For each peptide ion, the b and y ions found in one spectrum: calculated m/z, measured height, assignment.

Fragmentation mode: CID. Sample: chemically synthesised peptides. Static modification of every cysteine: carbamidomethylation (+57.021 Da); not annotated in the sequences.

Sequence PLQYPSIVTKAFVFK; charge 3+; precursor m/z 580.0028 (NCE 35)
'197.128' '1' [y3++]
'211.144' '10' [b2+]
'294.181' '3' [y2+]
'306.181' '1' [y5++]
'339.203' '12' [b3+]
'370.229' '1' [y6++]
'393.250' '1' [y3+]
'420.753' '4' [y7++]
'470.287' '6' [y8++]
'502.266' '7' [b4+]
'526.829' '2' [y9++]
'540.318' '4' [y4+]
'564.327' '2' [b10++]
'570.345' '3' [y10++]
'599.319' '1' [b5+]
'611.355' '9' [y5+]
'618.871' '39' [y11++]
'673.379' '1' [b12++]
'686.351' '4' [b6+]
'700.403' '65' [y12++]
'722.914' '2' [b13++]
'739.450' '7' [y6+]
'764.432' '100' [y13++]
'796.448' '2' [b14++]
'799.435' '7' [b7+]
'820.974' '28' [y14++]
'840.498' '11' [y7+]
'898.503' '3' [b8+]
'939.566' '6' [y8+]
'999.551' '1' [b9+]
'1052.650' '1' [y9+]
'1127.646' '1' [b10+]
'1139.682' '1' [y10+]
'1198.683' '1' [b11+]
'1236.735' '6' [y11+]
'1345.751' '1' [b12+]
'1399.798' '1' [y12+]
'1444.820' '1' [b13+]

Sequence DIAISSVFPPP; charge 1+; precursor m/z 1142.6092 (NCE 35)
'413.239' '2' [b4+]
'457.245' '18' [y4+]
'500.271' '3' [b5+]
'556.313' '1' [y5+]
'587.304' '4' [b6+]
'643.345' '2' [y6+]
'686.372' '10' [b7+]
'730.377' '2' [y7+]
'833.440' '100' [b8+]
'843.461' '2' [y8+]
'914.498' '6' [y9+]
'930.493' '18' [b9+]
'1027.546' '22' [b10+]
'1027.582' '22' [y10+]

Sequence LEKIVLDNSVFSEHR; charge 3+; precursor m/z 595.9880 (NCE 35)
'175.119' '1' [y1+]
'186.118' '1' [b3++]
'221.114' '1' [y3++]
'242.660' '1' [b4++]
'243.134' '5' [b2+]
'264.630' '2' [y4++]
'292.194' '1' [b5++]
'312.178' '10' [y2+]
'338.164' '16' [y5++]
'348.736' '1' [b6++]
'371.229' '5' [b3+]
'387.698' '5' [y6++]
'406.250' '1' [b7++]
'431.214' '3' [y7++]
'441.220' '8' [y3+]
'463.271' '2' [b8++]
'484.313' '18' [b4+]
'488.236' '11' [y8++]
'506.787' '6' [b9++]
'528.253' '29' [y4+]
'545.749' '11' [y9++]
'556.322' '3' [b10++]
'583.381' '9' [b5+]
'602.291' '3' [y10++]
'629.856' '1' [b11++]
'651.826' '27' [y11++]
'673.372' '1' [b12++]
'675.321' '100' [y5+]
'696.465' '5' [b6+]
'708.367' '32' [y12++]
'737.893' '1' [b13++]
'772.415' '64' [y13++]
'774.389' '14' [y6+]
'806.422' '5' [b14++]
'811.492' '8' [b7+]
'836.936' '7' [y14++]
'861.421' '4' [y7+]
'925.535' '2' [b8+]
'975.464' '2' [y8+]
'1012.567' '10' [b9+]
'1090.491' '1' [y9+]
'1111.636' '6' [b10+]
'1203.575' '1' [y10+]
'1258.704' '1' [b11+]
'1302.644' '1' [y11+]
'1345.736' '1' [b12+]
'1474.779' '1' [b13+]

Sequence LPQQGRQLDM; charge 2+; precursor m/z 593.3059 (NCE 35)
'211.144' '2' [b2+]
'265.085' '8' [y2+]
'339.203' '3' [b3+]
'360.179' '1' [y6++]
'378.169' '1' [y3+]
'404.725' '18' [b7++]
'424.208' '1' [y7++]
'461.267' '16' [b8++]
'467.261' '6' [b4+]
'488.237' '11' [y8++]
'506.228' '1' [y4+]
'518.780' '100' [b9++]
'524.283' '5' [b5+]
'536.764' '92' [y9++]
'662.329' '7' [y5+]
'680.384' '6' [b6+]
'719.350' '19' [y6+]
'808.442' '6' [b7+]
'847.409' '14' [y7+]
'921.526' '8' [b8+]
'975.468' '13' [y8+]
'1036.553' '3' [b9+]
'1072.520' '2' [y9+]

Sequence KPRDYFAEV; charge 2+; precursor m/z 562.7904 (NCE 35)
'226.155' '1' [b2+]
'247.129' '1' [y2+]
'318.166' '1' [y3+]
'382.256' '2' [b3+]
'404.211' '2' [b6++]
'439.730' '11' [b7++]
'450.217' '1' [y7++]
'465.234' '1' [y4+]
'497.283' '7' [b4+]
'504.251' '100' [b8++]
'628.298' '3' [y5+]
'660.346' '2' [b5+]
'743.325' '1' [y6+]
'807.415' '6' [b6+]
'878.452' '13' [b7+]
'899.426' '1' [y7+]
'996.479' '5' [y8+]
'1007.495' '3' [b8+]

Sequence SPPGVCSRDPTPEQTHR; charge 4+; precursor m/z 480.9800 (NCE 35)
'175.119' '1' [y1+]
'181.100' '1' [y4+++]
'185.092' '4' [b2+]
'207.116' '1' [y3++]
'224.114' '1' [y5+++]
'271.146' '1' [y4++]
'282.145' '1' [b3+]
'290.147' '1' [y7+++]
'312.178' '1' [y2+]
'339.166' '1' [b4+]
'384.193' '4' [y6++]
'413.226' '1' [y3+]
'421.203' '1' [b8++]
'434.717' '1' [y7++]
'438.235' '1' [b5+]
'483.244' '1' [y8++]
'495.228' '1' [y12+++]
'527.243' '1' [b10++]
'528.251' '1' [y13+++]
'540.757' '1' [y9++]
'541.284' '1' [y4+]
'547.258' '4' [y14+++]
'577.767' '2' [b11++]
'579.609' '100' [y15+++]
'582.934' '1' [b16+++]
'598.265' '1' [b6+]
'626.293' '1' [b12++]
'662.324' '1' [y11++]
'670.327' '1' [y5+]
'685.297' '1' [b7+]
'690.814' '1' [b13++]
'742.339' '1' [y12++]
'754.844' '1' [b14++]
'767.379' '1' [y6+]
'791.873' '1' [y13++]
'820.384' '1' [y14++]
'956.425' '1' [b9+]
'965.480' '1' [y8+]
'1154.526' '1' [b11+]

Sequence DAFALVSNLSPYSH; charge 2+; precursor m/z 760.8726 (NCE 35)
'243.109' '3' [y2+]
'334.140' '4' [b3+]
'405.177' '7' [b4+]
'406.172' '4' [y3+]
'409.196' '1' [y7++]
'502.246' '3' [y9++]
'503.225' '98' [y4+]
'518.261' '16' [b5+]
'558.788' '1' [y10++]
'590.257' '100' [y5+]
'594.306' '1' [y11++]
'617.329' '25' [b6+]
'667.841' '4' [y12++]
'703.341' '15' [y6+]
'703.359' '15' [y13++]
'704.361' '16' [b7+]
'817.384' '18' [y7+]
'818.404' '9' [b8+]
'904.416' '42' [y8+]
'931.488' '85' [b9+]
'1003.484' '23' [y9+]
'1018.520' '75' [b10+]
'1115.573' '1' [b11+]
'1116.568' '7' [y10+]
'1187.605' '4' [y11+]
'1278.636' '2' [b12+]
'1334.674' '1' [y12+]
'1365.668' '1' [b13+]

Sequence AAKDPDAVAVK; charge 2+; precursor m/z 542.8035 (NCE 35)
'242.132' '2' [b5++]
'244.166' '4' [y5++]
'246.181' '5' [y2+]
'271.176' '9' [b3+]
'317.218' '8' [y3+]
'335.164' '1' [b7++]
'350.205' '1' [y7++]
'384.698' '5' [b8++]
'386.203' '55' [b4+]
'407.719' '1' [y8++]
'416.287' '4' [y4+]
'420.217' '8' [b9++]
'471.766' '83' [y9++]
'483.256' '3' [b5+]
'487.324' '17' [y5+]
'507.285' '17' [y10++]
'598.283' '10' [b6+]
'602.351' '3' [y6+]
'669.320' '4' [b7+]
'699.404' '100' [y7+]
'768.389' '13' [b8+]
'814.430' '60' [y8+]
'839.426' '16' [b9+]
'938.494' '22' [b10+]
'942.525' '6' [y9+]
'1013.563' '1' [y10+]